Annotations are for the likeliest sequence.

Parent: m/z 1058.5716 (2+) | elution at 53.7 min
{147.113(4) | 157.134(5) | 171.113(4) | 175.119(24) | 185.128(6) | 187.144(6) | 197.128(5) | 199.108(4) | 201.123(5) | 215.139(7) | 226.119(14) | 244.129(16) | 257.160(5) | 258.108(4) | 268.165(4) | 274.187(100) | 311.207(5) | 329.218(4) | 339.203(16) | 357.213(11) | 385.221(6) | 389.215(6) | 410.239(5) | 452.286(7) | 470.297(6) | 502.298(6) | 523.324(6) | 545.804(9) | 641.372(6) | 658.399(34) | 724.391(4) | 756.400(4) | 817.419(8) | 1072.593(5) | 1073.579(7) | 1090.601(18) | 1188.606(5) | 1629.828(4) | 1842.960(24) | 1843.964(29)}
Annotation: 175.12 [y1 +R]; 274.19 [y2 +V]; 389.22 [y3 +D]; 658.40 [y5 +LR]; 1090.60 [y9]; 545.80 [y9++]; 244.13 [b3 +AAT]; 357.21 [b4 +I]; 470.30 [b5 +L]; 1842.96 [b17]; 257.16 [y2-NH3]; 641.37 [y5-NH3]; 756.40 [y6-NH3]; 1072.59 [y9-H2O]; 1073.58 [y9-NH3]; 1188.61 [y10-NH3]; 1629.83 [y14-NH3]; 226.12 [b3-H2O]; 339.20 [b4-H2O]; 452.29 [b5-H2O]; 523.32 [b6-H2O]; 329.22 [a4]; 157.13 [internal LA-CO]; 185.13 [internal LA]; 187.14 [internal TI-CO]; 197.13 [internal TI-H2O]; 215.14 [internal TI]; 258.11 [internal EQ]; 385.22 [internal DLR]; 1843.96 [b17 iso1]
What it could be:
#1 AATILAEQLDAFVDLRDVR | 90%
Modified residues: none
Elemental formula: C93H154N26O30
Calculated monoisotopic mass: 2115.1324 Da
Precursor mass error: -1.8 ppm
Bond coverage: 8 of 18
Taxon: Aliivibrio salmonicida

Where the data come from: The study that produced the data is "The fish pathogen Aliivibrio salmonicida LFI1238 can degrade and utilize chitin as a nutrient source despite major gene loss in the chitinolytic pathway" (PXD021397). Sampled organism(s): Aliivibrio salmonicida LFI1238. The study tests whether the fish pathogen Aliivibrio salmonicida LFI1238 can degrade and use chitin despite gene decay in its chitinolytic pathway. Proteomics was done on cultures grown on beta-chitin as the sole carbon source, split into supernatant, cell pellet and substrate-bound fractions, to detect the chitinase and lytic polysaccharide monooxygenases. Sample conditions: strain: LFI1238; medium: minimal medium with 1% beta-chitin as sole carbon source; time: mid-exponential phase. Cleavage enzyme: trypsin. Tandem mass spectra were obtained on Q Exactive by means of HCD fragmentation.